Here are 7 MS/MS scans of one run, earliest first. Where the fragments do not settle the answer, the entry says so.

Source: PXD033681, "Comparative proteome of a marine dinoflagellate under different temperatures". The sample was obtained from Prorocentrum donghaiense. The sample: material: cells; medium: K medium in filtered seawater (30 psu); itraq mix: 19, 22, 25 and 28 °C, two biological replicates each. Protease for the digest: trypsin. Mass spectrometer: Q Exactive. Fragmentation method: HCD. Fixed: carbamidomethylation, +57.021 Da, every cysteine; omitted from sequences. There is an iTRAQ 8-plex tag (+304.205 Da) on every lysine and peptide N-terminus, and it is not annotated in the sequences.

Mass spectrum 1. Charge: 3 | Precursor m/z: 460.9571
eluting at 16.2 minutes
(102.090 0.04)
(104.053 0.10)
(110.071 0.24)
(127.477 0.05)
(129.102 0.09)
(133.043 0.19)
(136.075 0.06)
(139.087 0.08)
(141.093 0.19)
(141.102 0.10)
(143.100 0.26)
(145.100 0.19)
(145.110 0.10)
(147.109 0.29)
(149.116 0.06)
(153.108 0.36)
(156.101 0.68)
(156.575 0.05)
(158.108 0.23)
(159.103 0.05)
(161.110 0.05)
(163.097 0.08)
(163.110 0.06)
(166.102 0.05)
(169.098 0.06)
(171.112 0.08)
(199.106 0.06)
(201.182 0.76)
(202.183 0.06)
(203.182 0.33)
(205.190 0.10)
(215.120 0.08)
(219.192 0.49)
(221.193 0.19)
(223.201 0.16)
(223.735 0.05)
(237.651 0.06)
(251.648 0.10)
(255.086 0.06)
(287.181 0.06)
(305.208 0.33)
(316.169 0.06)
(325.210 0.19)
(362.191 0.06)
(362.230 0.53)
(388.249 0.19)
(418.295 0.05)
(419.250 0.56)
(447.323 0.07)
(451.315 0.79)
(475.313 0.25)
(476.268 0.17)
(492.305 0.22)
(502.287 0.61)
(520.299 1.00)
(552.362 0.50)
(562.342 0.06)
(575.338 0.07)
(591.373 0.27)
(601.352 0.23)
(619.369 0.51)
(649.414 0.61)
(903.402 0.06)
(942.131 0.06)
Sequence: NTVIPTK [highly likely, 90%]
Precursor mass error: -7.5 ppm | Backbone bonds with an ion: 6 of 6
Fragment matches:
(102.090 0.04) "unknown"
(104.053 0.10) "unknown"
(110.071 0.24) "unknown"
(127.477 0.05) "unknown"
(129.102 0.09) "unknown"
(133.043 0.19) "unknown"
(136.075 0.06) "unknown"
(139.087 0.08) "unknown"
(141.093 0.19) "unknown"
(141.102 0.10) "unknown"
(143.100 0.26) "unknown"
(145.100 0.19) "unknown"
(145.110 0.10) "unknown"
(147.109 0.29) "unknown"
(149.116 0.06) "unknown"
(153.108 0.36) "unknown"
(156.101 0.68) "unknown"
(156.575 0.05) "unknown"
(158.108 0.23) "unknown"
(159.103 0.05) "unknown"
(161.110 0.05) "unknown"
(163.097 0.08) "unknown"
(163.110 0.06) "unknown"
(166.102 0.05) "unknown"
(169.098 0.06) "unknown"
(171.112 0.08) "unknown"
(199.106 0.06) "unknown"
(201.182 0.76) "unknown"
(202.183 0.06) "unknown"
(203.182 0.33) "unknown"
(205.190 0.10) "unknown"
(215.120 0.08) "unknown"
(219.192 0.49) "unknown"
(221.193 0.19) "unknown"
(223.201 0.16) "unknown"
(223.735 0.05) "unknown"
(237.651 0.06) "unknown"
(251.648 0.10) "unknown"
(255.086 0.06) "unknown"
(287.181 0.06) "unknown"
(305.208 0.33) "cleaved tag"
(316.169 0.06) "unknown"
(325.210 0.19) "y3 2+"
(362.191 0.06) "unknown"
(362.230 0.53) "unknown"
(388.249 0.19) "unknown"
(418.295 0.05) "unknown"
(419.250 0.56) "b1"
(447.323 0.07) "unknown"
(451.315 0.79) "y1"
(475.313 0.25) "unknown"
(476.268 0.17) "unknown"
(492.305 0.22) "a2"
(502.287 0.61) "b2-H2O"
(520.299 1.00) "b2"
(552.362 0.50) "y2"
(562.342 0.06) "unknown"
(575.338 0.07) "unknown"
(591.373 0.27) "a3"
(601.352 0.23) "b3-H2O"
(619.369 0.51) "b3"
(649.414 0.61) "y3"
(903.402 0.06) "unknown"
(942.131 0.06) "unknown"

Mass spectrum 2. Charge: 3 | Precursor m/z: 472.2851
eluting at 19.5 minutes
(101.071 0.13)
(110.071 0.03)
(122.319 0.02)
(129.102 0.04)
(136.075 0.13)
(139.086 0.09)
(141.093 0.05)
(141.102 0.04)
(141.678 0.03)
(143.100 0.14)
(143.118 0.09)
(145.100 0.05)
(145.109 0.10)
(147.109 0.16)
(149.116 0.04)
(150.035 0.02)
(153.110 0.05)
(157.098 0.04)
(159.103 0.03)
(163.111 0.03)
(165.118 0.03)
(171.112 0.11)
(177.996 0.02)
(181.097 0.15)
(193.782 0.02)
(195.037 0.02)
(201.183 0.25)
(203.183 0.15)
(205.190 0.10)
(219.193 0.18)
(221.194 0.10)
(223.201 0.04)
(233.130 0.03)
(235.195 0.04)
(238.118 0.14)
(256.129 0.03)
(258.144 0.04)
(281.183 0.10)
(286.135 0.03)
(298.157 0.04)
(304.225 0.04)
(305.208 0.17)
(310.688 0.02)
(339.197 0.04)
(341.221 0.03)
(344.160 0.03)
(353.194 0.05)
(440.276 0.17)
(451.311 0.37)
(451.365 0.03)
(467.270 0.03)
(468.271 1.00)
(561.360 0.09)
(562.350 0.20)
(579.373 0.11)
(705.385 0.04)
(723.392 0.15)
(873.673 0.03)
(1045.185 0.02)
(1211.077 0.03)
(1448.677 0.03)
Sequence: unknown

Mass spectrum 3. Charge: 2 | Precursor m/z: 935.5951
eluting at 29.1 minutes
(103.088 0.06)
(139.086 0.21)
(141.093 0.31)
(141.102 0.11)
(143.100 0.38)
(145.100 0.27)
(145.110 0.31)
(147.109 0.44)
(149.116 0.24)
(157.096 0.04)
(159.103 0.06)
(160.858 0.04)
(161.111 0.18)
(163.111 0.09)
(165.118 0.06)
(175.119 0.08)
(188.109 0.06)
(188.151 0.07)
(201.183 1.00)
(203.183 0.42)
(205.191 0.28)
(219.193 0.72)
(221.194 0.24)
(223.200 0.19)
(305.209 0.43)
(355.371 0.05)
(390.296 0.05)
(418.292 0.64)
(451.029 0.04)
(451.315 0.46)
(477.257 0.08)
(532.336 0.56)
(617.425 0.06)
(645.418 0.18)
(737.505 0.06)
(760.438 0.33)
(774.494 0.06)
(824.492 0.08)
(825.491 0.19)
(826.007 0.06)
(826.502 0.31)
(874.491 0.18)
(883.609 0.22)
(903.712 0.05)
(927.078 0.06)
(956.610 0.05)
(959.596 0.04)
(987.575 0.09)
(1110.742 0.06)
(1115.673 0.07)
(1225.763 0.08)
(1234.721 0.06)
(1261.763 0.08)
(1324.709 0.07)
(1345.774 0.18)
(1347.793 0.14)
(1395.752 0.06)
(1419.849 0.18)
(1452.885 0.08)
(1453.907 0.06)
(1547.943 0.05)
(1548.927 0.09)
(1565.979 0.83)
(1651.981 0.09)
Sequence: LNIDNLKK [highly likely, 90%]
Precursor mass error: -3.2 ppm | Backbone bonds with an ion: 7 of 7
Fragment matches:
(103.088 0.06) "unknown"
(139.086 0.21) "unknown"
(141.093 0.31) "unknown"
(141.102 0.11) "unknown"
(143.100 0.38) "unknown"
(145.100 0.27) "unknown"
(145.110 0.31) "unknown"
(147.109 0.44) "unknown"
(149.116 0.24) "unknown"
(157.096 0.04) "unknown"
(159.103 0.06) "unknown"
(160.858 0.04) "unknown"
(161.111 0.18) "unknown"
(163.111 0.09) "unknown"
(165.118 0.06) "unknown"
(175.119 0.08) "unknown"
(188.109 0.06) "unknown"
(188.151 0.07) "unknown"
(201.183 1.00) "unknown"
(203.183 0.42) "unknown"
(205.191 0.28) "unknown"
(219.193 0.72) "unknown"
(221.194 0.24) "unknown"
(223.200 0.19) "unknown"
(305.209 0.43) "cleaved tag"
(355.371 0.05) "unknown"
(390.296 0.05) "a1"
(418.292 0.64) "b1"
(451.029 0.04) "unknown"
(451.315 0.46) "y1"
(477.257 0.08) "unknown"
(532.336 0.56) "b2"
(617.425 0.06) "a3"
(645.418 0.18) "b3"
(737.505 0.06) "unknown"
(760.438 0.33) "b4"
(774.494 0.06) "unknown"
(824.492 0.08) "unknown"
(825.491 0.19) "unknown"
(826.007 0.06) "unknown"
(826.502 0.31) "unknown"
(874.491 0.18) "b5"
(883.609 0.22) "y2"
(903.712 0.05) "unknown"
(927.078 0.06) "parent-NH3 2+"
(956.610 0.05) "unknown"
(959.596 0.04) "unknown"
(987.575 0.09) "b6"
(1110.742 0.06) "y4"
(1115.673 0.07) "unknown"
(1225.763 0.08) "y5"
(1234.721 0.06) "unknown"
(1261.763 0.08) "unknown"
(1324.709 0.07) "unknown"
(1345.774 0.18) "unknown"
(1347.793 0.14) "unknown"
(1395.752 0.06) "unknown"
(1419.849 0.18) "b7"
(1452.885 0.08) "y7"
(1453.907 0.06) "unknown"
(1547.943 0.05) "unknown"
(1548.927 0.09) "unknown"
(1565.979 0.83) "unknown"
(1651.981 0.09) "unknown"

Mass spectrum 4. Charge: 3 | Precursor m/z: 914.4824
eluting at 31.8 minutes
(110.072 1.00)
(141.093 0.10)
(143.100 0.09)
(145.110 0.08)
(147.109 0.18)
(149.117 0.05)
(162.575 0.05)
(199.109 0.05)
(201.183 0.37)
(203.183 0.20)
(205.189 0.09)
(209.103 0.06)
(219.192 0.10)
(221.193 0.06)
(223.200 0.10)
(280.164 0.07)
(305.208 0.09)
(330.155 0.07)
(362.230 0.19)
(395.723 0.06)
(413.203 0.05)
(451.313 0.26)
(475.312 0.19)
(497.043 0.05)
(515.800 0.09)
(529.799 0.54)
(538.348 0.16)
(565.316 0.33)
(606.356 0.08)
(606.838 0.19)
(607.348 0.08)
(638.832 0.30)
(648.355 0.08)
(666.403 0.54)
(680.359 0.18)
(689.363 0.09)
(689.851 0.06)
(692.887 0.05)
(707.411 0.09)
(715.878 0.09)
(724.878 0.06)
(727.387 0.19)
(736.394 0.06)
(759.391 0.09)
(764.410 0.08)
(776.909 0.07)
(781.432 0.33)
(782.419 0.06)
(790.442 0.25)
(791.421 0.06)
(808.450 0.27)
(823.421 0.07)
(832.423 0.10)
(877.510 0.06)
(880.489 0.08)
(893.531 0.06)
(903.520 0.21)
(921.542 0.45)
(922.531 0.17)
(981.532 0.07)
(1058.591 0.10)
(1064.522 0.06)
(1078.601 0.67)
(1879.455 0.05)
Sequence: GLMTTIHAM(+15.99)TASQPTVDGASK [almost certain, 99%]
Precursor mass error: -3.5 ppm | Backbone bonds with an ion: 18 of 20
Fragment matches:
(110.072 1.00) "immonium H"
(141.093 0.10) "unknown"
(143.100 0.09) "unknown"
(145.110 0.08) "unknown"
(147.109 0.18) "unknown"
(149.117 0.05) "unknown"
(162.575 0.05) "unknown"
(199.109 0.05) "internal PT"
(201.183 0.37) "unknown"
(203.183 0.20) "unknown"
(205.189 0.09) "unknown"
(209.103 0.06) "internal HA"
(219.192 0.10) "unknown"
(221.193 0.06) "unknown"
(223.200 0.10) "unknown"
(280.164 0.07) "unknown"
(305.208 0.09) "unknown"
(330.155 0.07) "unknown"
(362.230 0.19) "b1"
(395.723 0.06) "unknown"
(413.203 0.05) "internal PTVD"
(451.313 0.26) "y1"
(475.312 0.19) "b2"
(497.043 0.05) "unknown"
(515.800 0.09) "unknown"
(529.799 0.54) "b7 2+"
(538.348 0.16) "y2"
(565.316 0.33) "b8 2+"
(606.356 0.08) "b3"
(606.838 0.19) "unknown"
(607.348 0.08) "unknown"
(638.832 0.30) "b9 2+"
(648.355 0.08) "unknown"
(666.403 0.54) "y4"
(680.359 0.18) "b10-H2O 2+"
(689.363 0.09) "b10 2+"
(689.851 0.06) "unknown"
(692.887 0.05) "unknown"
(707.411 0.09) "b4"
(715.878 0.09) "b11-H2O 2+"
(724.878 0.06) "b11 2+"
(727.387 0.19) "unknown"
(736.394 0.06) "unknown"
(759.391 0.09) "b12-H2O 2+"
(764.410 0.08) "y5-NH3"
(776.909 0.07) "unknown"
(781.432 0.33) "y5"
(782.419 0.06) "unknown"
(790.442 0.25) "b5-H2O"
(791.421 0.06) "unknown"
(808.450 0.27) "b5"
(823.421 0.07) "b13-H2O 2+"
(832.423 0.10) "b13 2+"
(877.510 0.06) "unknown"
(880.489 0.08) "y6"
(893.531 0.06) "unknown"
(903.520 0.21) "b6-H2O"
(921.542 0.45) "b6"
(922.531 0.17) "unknown"
(981.532 0.07) "y7"
(1058.591 0.10) "b7"
(1064.522 0.06) "unknown"
(1078.601 0.67) "y8"
(1879.455 0.05) "unknown"

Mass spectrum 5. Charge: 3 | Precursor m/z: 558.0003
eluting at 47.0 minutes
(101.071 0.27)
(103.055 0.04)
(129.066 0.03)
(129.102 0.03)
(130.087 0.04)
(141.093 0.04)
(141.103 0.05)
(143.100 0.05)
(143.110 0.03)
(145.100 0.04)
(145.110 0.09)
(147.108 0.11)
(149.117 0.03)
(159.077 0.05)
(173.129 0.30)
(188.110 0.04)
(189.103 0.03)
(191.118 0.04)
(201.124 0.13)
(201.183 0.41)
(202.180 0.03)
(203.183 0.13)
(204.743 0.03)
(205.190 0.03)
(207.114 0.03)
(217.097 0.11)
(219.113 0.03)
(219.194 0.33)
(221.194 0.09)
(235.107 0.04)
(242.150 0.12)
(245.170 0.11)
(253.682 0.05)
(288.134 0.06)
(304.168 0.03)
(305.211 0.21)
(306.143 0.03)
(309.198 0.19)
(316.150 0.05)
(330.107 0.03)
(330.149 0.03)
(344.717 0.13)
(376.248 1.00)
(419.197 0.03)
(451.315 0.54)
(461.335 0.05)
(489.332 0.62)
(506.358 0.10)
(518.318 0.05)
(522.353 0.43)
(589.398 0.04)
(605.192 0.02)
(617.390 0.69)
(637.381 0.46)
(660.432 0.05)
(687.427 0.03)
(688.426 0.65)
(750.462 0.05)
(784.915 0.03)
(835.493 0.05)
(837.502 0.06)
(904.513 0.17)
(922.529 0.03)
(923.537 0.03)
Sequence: ALQAFSLDAK [almost certain, 99%]
Precursor mass error: -1.6 ppm | Backbone bonds with an ion: 9 of 9
Fragment matches:
(101.071 0.27) "immonium Q"
(103.055 0.04) "unknown"
(129.066 0.03) "unknown"
(129.102 0.03) "unknown"
(130.087 0.04) "unknown"
(141.093 0.04) "unknown"
(141.103 0.05) "unknown"
(143.100 0.05) "unknown"
(143.110 0.03) "unknown"
(145.100 0.04) "unknown"
(145.110 0.09) "unknown"
(147.108 0.11) "unknown"
(149.117 0.03) "unknown"
(159.077 0.05) "unknown"
(173.129 0.30) "internal SL-CO"
(188.110 0.04) "unknown"
(189.103 0.03) "unknown"
(191.118 0.04) "internal AF-CO"
(201.124 0.13) "internal SL"
(201.183 0.41) "unknown"
(202.180 0.03) "unknown"
(203.183 0.13) "unknown"
(204.743 0.03) "unknown"
(205.190 0.03) "unknown"
(207.114 0.03) "internal FS-CO"
(217.097 0.11) "internal FS-H2O"
(219.113 0.03) "internal AF"
(219.194 0.33) "unknown"
(221.194 0.09) "unknown"
(235.107 0.04) "internal FS"
(242.150 0.12) "internal LQ"
(245.170 0.11) "unknown"
(253.682 0.05) "unknown"
(288.134 0.06) "internal AFS-H2O"
(304.168 0.03) "unknown"
(305.211 0.21) "cleaved tag"
(306.143 0.03) "internal AFS"
(309.198 0.19) "unknown"
(316.150 0.05) "internal SLD"
(330.107 0.03) "unknown"
(330.149 0.03) "unknown"
(344.717 0.13) "unknown"
(376.248 1.00) "b1"
(419.197 0.03) "unknown"
(451.315 0.54) "y1"
(461.335 0.05) "a2"
(489.332 0.62) "b2"
(506.358 0.10) "unknown"
(518.318 0.05) "unknown"
(522.353 0.43) "y2"
(589.398 0.04) "a3"
(605.192 0.02) "unknown"
(617.390 0.69) "b3"
(637.381 0.46) "y3"
(660.432 0.05) "a4"
(687.427 0.03) "unknown"
(688.426 0.65) "b4"
(750.462 0.05) "y4"
(784.915 0.03) "unknown"
(835.493 0.05) "b5"
(837.502 0.06) "y5"
(904.513 0.17) "b6-H2O"
(922.529 0.03) "b6"
(923.537 0.03) "unknown"

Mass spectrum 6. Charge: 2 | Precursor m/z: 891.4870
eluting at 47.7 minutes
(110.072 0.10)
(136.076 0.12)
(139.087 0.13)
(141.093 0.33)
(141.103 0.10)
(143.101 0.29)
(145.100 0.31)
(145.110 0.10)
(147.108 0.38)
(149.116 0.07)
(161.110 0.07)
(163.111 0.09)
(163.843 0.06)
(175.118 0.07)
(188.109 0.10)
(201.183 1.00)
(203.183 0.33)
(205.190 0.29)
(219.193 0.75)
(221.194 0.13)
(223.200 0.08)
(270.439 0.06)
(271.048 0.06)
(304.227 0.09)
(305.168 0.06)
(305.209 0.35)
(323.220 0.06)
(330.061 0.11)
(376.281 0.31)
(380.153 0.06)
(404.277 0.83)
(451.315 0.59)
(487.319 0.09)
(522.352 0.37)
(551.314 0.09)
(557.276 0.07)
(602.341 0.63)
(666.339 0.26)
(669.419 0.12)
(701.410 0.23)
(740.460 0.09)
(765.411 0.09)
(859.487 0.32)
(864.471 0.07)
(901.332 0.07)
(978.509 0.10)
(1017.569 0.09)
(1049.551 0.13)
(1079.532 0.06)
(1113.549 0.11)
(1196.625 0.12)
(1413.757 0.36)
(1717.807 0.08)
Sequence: VM(+15.99)DVYNAFAK [almost certain, 99%]
Precursor mass error: -2.7 ppm | Backbone bonds with an ion: 8 of 9
Fragment matches:
(110.072 0.10) "unknown"
(136.076 0.12) "immonium Y"
(139.087 0.13) "unknown"
(141.093 0.33) "unknown"
(141.103 0.10) "unknown"
(143.101 0.29) "unknown"
(145.100 0.31) "unknown"
(145.110 0.10) "unknown"
(147.108 0.38) "unknown"
(149.116 0.07) "unknown"
(161.110 0.07) "unknown"
(163.111 0.09) "unknown"
(163.843 0.06) "unknown"
(175.118 0.07) "unknown"
(188.109 0.10) "unknown"
(201.183 1.00) "unknown"
(203.183 0.33) "unknown"
(205.190 0.29) "unknown"
(219.193 0.75) "unknown"
(221.194 0.13) "unknown"
(223.200 0.08) "unknown"
(270.439 0.06) "unknown"
(271.048 0.06) "unknown"
(304.227 0.09) "unknown"
(305.168 0.06) "unknown"
(305.209 0.35) "cleaved tag"
(323.220 0.06) "unknown"
(330.061 0.11) "unknown"
(376.281 0.31) "a1"
(380.153 0.06) "unknown"
(404.277 0.83) "b1"
(451.315 0.59) "y1"
(487.319 0.09) "b2-CH4SO"
(522.352 0.37) "y2"
(551.314 0.09) "b2"
(557.276 0.07) "unknown"
(602.341 0.63) "b3-CH4SO"
(666.339 0.26) "b3"
(669.419 0.12) "y3"
(701.410 0.23) "b4-CH4SO"
(740.460 0.09) "y4"
(765.411 0.09) "b4"
(859.487 0.32) "parent-CH4SO 2+"
(864.471 0.07) "b5-CH4SO"
(901.332 0.07) "unknown"
(978.509 0.10) "b6-CH4SO"
(1017.569 0.09) "y6"
(1049.551 0.13) "b7-CH4SO"
(1079.532 0.06) "unknown"
(1113.549 0.11) "b7"
(1196.625 0.12) "b8-CH4SO"
(1413.757 0.36) "unknown"
(1717.807 0.08) "unknown"

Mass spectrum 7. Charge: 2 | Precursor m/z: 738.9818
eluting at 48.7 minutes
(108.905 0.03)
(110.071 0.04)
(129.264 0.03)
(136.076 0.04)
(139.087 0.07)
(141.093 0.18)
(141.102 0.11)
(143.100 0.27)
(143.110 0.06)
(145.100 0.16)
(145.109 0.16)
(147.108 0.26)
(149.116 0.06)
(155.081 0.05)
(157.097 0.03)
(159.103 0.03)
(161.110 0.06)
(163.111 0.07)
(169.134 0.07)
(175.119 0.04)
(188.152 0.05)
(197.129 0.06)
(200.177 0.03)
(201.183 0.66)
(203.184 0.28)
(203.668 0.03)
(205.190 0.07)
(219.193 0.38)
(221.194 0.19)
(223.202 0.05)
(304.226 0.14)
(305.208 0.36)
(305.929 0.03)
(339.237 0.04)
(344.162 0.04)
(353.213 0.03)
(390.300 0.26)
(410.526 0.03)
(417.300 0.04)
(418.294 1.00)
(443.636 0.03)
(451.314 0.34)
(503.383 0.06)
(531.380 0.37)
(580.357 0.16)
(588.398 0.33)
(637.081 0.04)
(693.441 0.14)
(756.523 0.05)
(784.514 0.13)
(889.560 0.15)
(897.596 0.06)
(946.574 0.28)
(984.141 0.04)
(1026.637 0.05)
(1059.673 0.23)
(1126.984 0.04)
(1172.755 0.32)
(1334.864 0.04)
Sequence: LLGPVLEK [more likely than not, 75%]; or anything else [less likely, 25%]
Fragment matches:
(108.905 0.03) "unknown"
(110.071 0.04) "unknown"
(129.264 0.03) "unknown"
(136.076 0.04) "unknown"
(139.087 0.07) "unknown"
(141.093 0.18) "unknown"
(141.102 0.11) "unknown"
(143.100 0.27) "unknown"
(143.110 0.06) "unknown"
(145.100 0.16) "unknown"
(145.109 0.16) "unknown"
(147.108 0.26) "unknown"
(149.116 0.06) "unknown"
(155.081 0.05) "internal GP"
(157.097 0.03) "unknown"
(159.103 0.03) "unknown"
(161.110 0.06) "unknown"
(163.111 0.07) "unknown"
(169.134 0.07) "internal PV-CO"
(175.119 0.04) "unknown"
(188.152 0.05) "unknown"
(197.129 0.06) "internal PV"
(200.177 0.03) "unknown"
(201.183 0.66) "unknown"
(203.184 0.28) "unknown"
(203.668 0.03) "unknown"
(205.190 0.07) "unknown"
(219.193 0.38) "unknown"
(221.194 0.19) "unknown"
(223.202 0.05) "unknown"
(304.226 0.14) "unknown"
(305.208 0.36) "cleaved tag"
(305.929 0.03) "unknown"
(339.237 0.04) "unknown"
(344.162 0.04) "unknown"
(353.213 0.03) "unknown"
(390.300 0.26) "a1"
(410.526 0.03) "unknown"
(417.300 0.04) "unknown"
(418.294 1.00) "b1"
(443.636 0.03) "unknown"
(451.314 0.34) "y1"
(503.383 0.06) "a2"
(531.380 0.37) "b2"
(580.357 0.16) "y2"
(588.398 0.33) "b3"
(637.081 0.04) "unknown"
(693.441 0.14) "y3"
(756.523 0.05) "a5"
(784.514 0.13) "b5"
(889.560 0.15) "y5"
(897.596 0.06) "b6"
(946.574 0.28) "y6"
(984.141 0.04) "unknown"
(1026.637 0.05) "b7"
(1059.673 0.23) "y7"
(1126.984 0.04) "unknown"
(1172.755 0.32) "unknown"
(1334.864 0.04) "unknown"